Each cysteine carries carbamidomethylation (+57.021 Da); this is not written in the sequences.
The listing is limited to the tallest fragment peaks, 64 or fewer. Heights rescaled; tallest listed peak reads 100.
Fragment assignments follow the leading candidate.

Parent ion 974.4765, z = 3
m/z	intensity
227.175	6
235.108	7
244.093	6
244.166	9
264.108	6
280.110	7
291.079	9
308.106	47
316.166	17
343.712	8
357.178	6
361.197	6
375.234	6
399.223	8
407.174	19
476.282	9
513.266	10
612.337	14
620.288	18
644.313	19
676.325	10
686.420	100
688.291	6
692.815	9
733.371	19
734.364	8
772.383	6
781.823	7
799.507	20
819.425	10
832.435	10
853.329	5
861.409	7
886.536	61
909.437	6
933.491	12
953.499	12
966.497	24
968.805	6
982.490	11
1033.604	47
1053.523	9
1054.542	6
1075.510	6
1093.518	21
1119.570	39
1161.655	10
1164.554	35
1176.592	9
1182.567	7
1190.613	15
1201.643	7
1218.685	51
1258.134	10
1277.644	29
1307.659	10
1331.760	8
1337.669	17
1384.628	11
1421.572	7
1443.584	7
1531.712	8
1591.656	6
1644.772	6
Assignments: [(235.11, "int(FS)"), (280.11, "a2"), (308.11, "b2"), (343.71, "y6^2+"), (375.23, "y3"), (399.22, "int(PITS)"), (407.17, "b3"), (476.28, "y4"), (686.42, "y6"), (799.51, "y7"), (886.54, "y8"), (968.81, "prec-17^3+"), (1033.60, "y9"), (1054.54, "y19^2+"), (1161.66, "y10"), (1176.59, "y21^2+"), (1201.64, "y11-17"), (1218.69, "y11"), (1258.13, "y22^2+"), (1307.66, "y23^2+"), (1331.76, "y12"), (1443.58, "b12")]
Suggested sequence: FCVYDEDVGKDDFIGQFSLPITSLR
Match confidence: very high
Modifications: only the fixed ones | Calculated mass: 2920.3953 Da | Precursor error: +4.2 ppm | Intensity explained: 48% | Bonds covered: 14 of 24 | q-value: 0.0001 | From protein: Phosphoinositide phospholipase C (NEMVEDRAFT_v1g114299, A7SDH9) | Precursor neutral mass: 2920.408 Da

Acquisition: Sample from Nematostella vectensis. Digestion of the proteins employed trypsin. Setup: Q Exactive, HCD.